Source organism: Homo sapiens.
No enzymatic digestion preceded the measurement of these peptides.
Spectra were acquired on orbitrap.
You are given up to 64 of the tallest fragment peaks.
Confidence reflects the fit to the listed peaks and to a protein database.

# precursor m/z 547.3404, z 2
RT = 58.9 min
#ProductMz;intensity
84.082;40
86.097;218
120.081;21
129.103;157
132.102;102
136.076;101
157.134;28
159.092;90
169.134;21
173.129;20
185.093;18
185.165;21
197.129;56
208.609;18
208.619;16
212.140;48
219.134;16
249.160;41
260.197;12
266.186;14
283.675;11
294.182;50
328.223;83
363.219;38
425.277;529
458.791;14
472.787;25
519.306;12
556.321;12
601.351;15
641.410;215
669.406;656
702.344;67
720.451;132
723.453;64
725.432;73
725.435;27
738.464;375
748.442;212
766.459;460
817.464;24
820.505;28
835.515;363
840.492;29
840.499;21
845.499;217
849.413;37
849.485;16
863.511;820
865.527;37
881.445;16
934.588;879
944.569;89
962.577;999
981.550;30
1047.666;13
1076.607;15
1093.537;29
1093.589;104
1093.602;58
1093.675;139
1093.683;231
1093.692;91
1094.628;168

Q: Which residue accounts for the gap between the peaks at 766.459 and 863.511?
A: Measured gap 97.052 versus residue mass 97.053: a match to proline (P).

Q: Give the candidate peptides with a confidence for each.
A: RPKSSLPPVL
How sure: 99%
Other candidates: none

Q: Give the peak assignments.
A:
| m/z | ion |
|---|---|
| 84.08 | imm. K-NH3 |
| 86.10 | imm. L/I |
| 132.10 | y1 |
| 169.13 | PV-CO internal |
| 197.13 | PV internal |
| 294.18 | PPV internal |
| 328.22 | y3 |
| 425.28 | y4 |
| 472.79 | b9-H2O^2+ |
| 556.32 | b5 |
| 641.41 | a6 |
| 669.41 | b6 |
| 738.46 | a7 |
| 748.44 | b7-H2O |
| 766.46 | b7 |
| 835.52 | a8 |
| 845.50 | b8-H2O |
| 863.51 | b8 |
| 934.59 | a9 |
| 944.57 | b9-H2O |
| 962.58 | b9 |
| 1093.68 | prec |

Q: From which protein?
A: Myosin light chain kinase, smooth muscle (MYLK, Q15746), residues 1205 to 1214.

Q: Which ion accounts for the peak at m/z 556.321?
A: m/z 556.321, ion b5, the first 5 residues (RPKSS), charge 1+.